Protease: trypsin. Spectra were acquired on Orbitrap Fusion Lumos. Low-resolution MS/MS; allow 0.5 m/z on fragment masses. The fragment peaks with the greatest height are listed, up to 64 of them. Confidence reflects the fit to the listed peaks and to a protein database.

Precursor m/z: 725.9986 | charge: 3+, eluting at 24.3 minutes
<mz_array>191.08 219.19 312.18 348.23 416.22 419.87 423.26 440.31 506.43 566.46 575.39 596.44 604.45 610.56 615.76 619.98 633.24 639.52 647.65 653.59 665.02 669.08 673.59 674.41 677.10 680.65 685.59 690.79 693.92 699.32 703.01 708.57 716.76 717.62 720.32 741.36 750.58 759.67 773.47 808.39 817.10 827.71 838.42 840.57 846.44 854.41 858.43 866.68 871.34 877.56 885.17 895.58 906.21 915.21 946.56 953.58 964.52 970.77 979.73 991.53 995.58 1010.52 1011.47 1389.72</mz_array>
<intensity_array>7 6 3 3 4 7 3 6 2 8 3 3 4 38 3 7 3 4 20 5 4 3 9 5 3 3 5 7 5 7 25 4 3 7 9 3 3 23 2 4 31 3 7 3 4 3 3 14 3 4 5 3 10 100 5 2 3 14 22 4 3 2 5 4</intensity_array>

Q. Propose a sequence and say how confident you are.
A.
#1 SMEPVDIGTDRHPGEDQHR, confident

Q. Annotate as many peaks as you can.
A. {"y2": 312.18, "y3": 440.31, "y6": 741.36, "y7": 838.42, "y9 2+": 566.46, "y12 2+": 703.01, "y13 2+": 759.67, "y14 2+": 817.10, "y15 2+": 866.68, "y16 2+": 915.21, "y16 3+": 610.56, "y17 2+": 979.73, "b2": 219.19, "b3": 348.23, "y3-NH3": 423.26, "y16-H2O 2+": 906.21, "y17-H2O 2+": 970.77, "y17-H2O 3+": 647.65, "a2": 191.08, "prec-H2O 3+": 720.32}

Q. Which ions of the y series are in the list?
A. y2, y3, y6, y7, y9, y12, y13, y14, y15, y16 and y17.